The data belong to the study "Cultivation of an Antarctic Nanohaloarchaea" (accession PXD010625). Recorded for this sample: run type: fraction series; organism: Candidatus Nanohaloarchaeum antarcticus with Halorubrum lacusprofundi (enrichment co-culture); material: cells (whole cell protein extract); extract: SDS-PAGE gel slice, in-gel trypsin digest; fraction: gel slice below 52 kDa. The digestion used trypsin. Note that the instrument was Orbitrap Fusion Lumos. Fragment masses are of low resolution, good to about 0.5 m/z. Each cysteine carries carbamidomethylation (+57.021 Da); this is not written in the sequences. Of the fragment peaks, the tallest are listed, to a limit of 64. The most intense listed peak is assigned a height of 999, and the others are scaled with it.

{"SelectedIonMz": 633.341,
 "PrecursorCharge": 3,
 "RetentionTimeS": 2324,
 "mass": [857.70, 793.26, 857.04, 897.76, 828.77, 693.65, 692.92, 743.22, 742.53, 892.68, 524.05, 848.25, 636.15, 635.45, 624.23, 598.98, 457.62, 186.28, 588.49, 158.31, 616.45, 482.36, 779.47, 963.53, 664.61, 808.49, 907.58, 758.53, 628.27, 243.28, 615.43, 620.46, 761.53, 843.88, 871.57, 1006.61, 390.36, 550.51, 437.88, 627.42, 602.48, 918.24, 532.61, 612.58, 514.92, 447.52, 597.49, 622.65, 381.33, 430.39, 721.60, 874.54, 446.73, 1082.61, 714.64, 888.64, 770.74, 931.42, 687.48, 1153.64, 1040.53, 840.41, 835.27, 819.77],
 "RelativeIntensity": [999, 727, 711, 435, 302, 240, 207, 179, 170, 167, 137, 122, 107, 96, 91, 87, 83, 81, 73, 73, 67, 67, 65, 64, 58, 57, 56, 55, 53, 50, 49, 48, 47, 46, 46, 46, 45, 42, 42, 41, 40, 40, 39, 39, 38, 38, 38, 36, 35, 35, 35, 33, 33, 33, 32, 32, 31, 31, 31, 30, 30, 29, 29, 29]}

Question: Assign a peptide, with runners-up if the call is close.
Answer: NAGATVDAVADRVVEAIAR 99%

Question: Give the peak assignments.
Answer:
186.28,b(2)
243.28,b(3)
430.39,y(4)
457.62,y(8)(2+)
514.92,y(9)(2+)
550.51,y(10)(2+)
635.45,y(12)(2+)
692.92,y(13)(2+)
742.53,y(14)(2+)
793.26,y(15)(2+)
828.77,y(16)(2+)
848.25,y(17)-H2O(2+)
857.04,y(17)(2+)
892.68,y(18)(2+)

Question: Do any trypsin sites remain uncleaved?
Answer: Uncut after R12; total 1.

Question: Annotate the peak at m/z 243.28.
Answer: It is b(3) at m/z 243.28: the first 3 residues (NAG), charge 1+.

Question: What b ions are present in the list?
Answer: b2 and b3.

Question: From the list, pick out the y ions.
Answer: y4, y8, y9, y10, y12, y13, y14, y15, y16, y17 and y18.